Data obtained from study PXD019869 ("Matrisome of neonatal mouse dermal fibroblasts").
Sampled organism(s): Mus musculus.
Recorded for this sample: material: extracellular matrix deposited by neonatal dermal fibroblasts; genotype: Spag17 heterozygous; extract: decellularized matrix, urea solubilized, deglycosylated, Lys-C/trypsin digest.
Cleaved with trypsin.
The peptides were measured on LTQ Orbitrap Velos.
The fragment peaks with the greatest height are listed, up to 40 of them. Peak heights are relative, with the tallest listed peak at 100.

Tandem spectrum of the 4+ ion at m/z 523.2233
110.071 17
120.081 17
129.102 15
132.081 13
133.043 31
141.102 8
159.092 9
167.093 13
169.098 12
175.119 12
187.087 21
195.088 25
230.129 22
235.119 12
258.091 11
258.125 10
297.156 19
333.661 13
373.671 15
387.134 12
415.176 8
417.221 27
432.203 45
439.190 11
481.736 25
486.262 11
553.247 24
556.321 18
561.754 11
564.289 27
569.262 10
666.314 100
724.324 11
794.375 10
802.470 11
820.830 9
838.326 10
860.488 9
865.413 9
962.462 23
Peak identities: [(175.119, "y1 +R"), (417.221, "y4 +GQG"), (564.289, "y5 +F"), (724.324, "y6 +C[+57.0215]"), (373.671, "b6++"), (439.190, "b7++ +M"), (553.247, "b9++ +LN[+0.9840]"), (110.071, "imm H"), (120.081, "imm F"), (133.043, "imm C(cam)")]
Leading candidate: RHEEGHMLN[+0.9840]C[+57.0215]TC[+57.0215]FGQGR, 0.40
Measured neutral mass: 2088.864 Da